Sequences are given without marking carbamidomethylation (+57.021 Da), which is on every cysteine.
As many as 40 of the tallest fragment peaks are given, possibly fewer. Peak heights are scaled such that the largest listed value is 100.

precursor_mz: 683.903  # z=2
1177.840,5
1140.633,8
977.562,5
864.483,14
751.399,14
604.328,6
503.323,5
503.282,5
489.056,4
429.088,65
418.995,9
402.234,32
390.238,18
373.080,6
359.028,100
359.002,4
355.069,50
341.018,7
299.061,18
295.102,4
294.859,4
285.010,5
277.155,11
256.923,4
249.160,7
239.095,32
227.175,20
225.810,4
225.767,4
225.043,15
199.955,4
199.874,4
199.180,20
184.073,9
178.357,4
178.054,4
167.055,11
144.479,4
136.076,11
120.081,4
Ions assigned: 120.081: imm. F, 136.076: imm. Y, 199.180: a2+, 227.175: b2+, 390.238: b3+, 402.234: y4+, 503.282: y5+, 503.323: b4+, 604.328: y6+, 751.399: y7+, 864.483: y8+, 977.562: y9+, 1140.633: y10+
First choice: ILYLLFTTPGTK
Confidence: 0.99
Intensity explained: 29%; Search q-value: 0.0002; From protein: Coeffector of mDia Rho GTPase, regulates actin polymerization and cell adhesion turnover (A0A0F7SH28); Neutral mass: 1365.791 Da

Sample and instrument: The sample derives from Phaffia rhodozyma. The sample: strain: CBS 6938; genotype: wild type; material: cells; time: 12 h culture; extract: K-ε-GG ubiquitin remnant peptide enrichment. Protease used: trypsin. Fragmentation by HCD; spectra measured on Q Exactive HF-X.